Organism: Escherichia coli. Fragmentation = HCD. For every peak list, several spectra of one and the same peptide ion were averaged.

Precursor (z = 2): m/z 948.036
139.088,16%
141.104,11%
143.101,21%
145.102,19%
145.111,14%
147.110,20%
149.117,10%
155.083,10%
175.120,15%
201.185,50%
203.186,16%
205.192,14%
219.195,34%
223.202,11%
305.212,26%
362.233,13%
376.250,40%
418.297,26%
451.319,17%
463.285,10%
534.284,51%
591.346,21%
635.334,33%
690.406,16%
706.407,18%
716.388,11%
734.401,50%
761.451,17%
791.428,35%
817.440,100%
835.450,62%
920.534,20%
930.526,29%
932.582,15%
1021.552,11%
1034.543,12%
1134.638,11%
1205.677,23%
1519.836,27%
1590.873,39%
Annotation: y1+ = 175.120, y9+ = 1021.552, y10+ = 1134.638, y11+ = 1205.677, y14+ = 1519.836, b1+ = 376.250, b2+ = 463.285, b3+ = 591.346, b5+ = 761.451, whole tag = 305.212
Candidate sequences:
1) [iTRAQ8plex]-ASQVAILNANYIASR | 99%
Molecular formula: C76[13C]7H139N24[15N]O25 | Backbone bonds with an ion: 7 of 14 | From protein: Glycine dehydrogenase (decarboxylating) (gcvP, P33195) | Position in protein: 781-795 | Organism: Escherichia coli | Residues the ladder does not order: L7-S14